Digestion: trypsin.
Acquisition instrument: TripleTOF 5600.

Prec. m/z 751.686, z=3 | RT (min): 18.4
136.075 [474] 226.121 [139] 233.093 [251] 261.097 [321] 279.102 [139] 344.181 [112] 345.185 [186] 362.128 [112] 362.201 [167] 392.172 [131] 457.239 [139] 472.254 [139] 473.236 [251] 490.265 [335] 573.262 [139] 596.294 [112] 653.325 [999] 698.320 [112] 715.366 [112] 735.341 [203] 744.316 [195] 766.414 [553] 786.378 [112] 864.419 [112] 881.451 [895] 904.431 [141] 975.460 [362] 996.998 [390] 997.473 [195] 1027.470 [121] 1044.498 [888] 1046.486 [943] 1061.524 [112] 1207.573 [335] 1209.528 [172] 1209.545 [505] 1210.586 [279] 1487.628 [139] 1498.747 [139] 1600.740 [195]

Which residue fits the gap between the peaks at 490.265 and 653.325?
The gap equals 163.060 and corresponds to tyrosine (Y), which has a residue mass of 163.063.

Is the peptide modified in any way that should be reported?
No modification to report.

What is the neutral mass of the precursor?
2252.036 Da [(m/z − 1.00728) × 3].

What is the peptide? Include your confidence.
METLDKGEAAYYDLYQQSK
Est. probability: 0.99

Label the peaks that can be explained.
imm. Y 136.075; a2 233.093; int. ETL 344.181; y3 362.201; y4-H2O 472.254; y4-NH3 473.236; y4 490.265; y5 653.325; b13²⁺ 744.316; y6 766.414; y7-NH3 864.419; y7 881.451; b9 975.460; y17²⁺ 996.998; y8-NH3 1027.470; y8 1044.498; b10 1046.486; y9 1207.573; b11 1209.545; b13 1487.628; b14 1600.740

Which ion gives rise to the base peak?
Ion: y5. m/z: 653.325. Corresponds to the last 5 residues (YQQSK), charge 1+.

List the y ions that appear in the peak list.
y3, y4, y5, y6, y7, y8, y9 and y17.

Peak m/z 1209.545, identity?
m/z: 1209.545 | Ion: b11 | Description: the first 11 residues (METLDKGEAAY), charge 1+